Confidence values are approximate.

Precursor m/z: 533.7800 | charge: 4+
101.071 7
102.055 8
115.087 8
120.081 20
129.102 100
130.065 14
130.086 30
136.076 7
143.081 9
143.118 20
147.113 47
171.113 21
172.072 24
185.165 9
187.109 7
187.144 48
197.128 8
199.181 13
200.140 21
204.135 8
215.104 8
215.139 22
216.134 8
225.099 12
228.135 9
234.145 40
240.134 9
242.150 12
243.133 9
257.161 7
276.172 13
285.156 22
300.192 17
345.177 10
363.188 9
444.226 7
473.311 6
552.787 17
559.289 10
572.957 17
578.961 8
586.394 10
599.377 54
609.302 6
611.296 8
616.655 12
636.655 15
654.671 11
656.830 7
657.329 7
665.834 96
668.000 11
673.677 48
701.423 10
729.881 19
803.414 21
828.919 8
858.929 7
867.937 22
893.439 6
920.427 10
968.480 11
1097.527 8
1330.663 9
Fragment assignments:
y1 +K: 147.11
y2 +S: 234.15
y3 +E: 363.19
y10²⁺: 552.79
y12 +PE: 1330.66
y12²⁺: 665.83
y12³⁺: 444.23
y13²⁺ +K: 729.88
y14²⁺ +F: 803.41
y15²⁺ +E: 867.94
y15³⁺: 578.96
y16³⁺ +I: 616.66
y17³⁺ +N: 654.67
y18³⁺ +G: 673.68
b2 +LG: 171.11
b3 +N: 285.16
y1-H2O: 129.10
y1-NH3: 130.09
y2-H2O: 216.13
y3-H2O: 345.18
y12-H2O²⁺: 656.83
y15-H2O²⁺: 858.93
b6-NH3: 657.33
a2: 143.12
a3: 257.16
GN internal: 172.07
NI-CO internal: 200.14
IE-CO internal: 215.14
NI internal: 228.14
IE internal: 243.13
FK internal: 276.17
imm E: 102.06
imm F: 120.08
First choice: LGNIEFKPESRVNGLDESK (almost certain)
Formula: C92H150N26O32
Calculated mass: 2131.0909 Da
Precursor error: -0.0 ppm
Explained intensity: 66%
Bonds covered: 11 of 18
Observed mass: 2131.091 Da
Order taken from the database: P8-E9, S10-D16

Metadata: Species: Homo sapiens. Sample conditions: method: Q Exactive, LC-MS/MS. Proteolysis was carried out with trypsin. Fragmentation was carried out by HCD.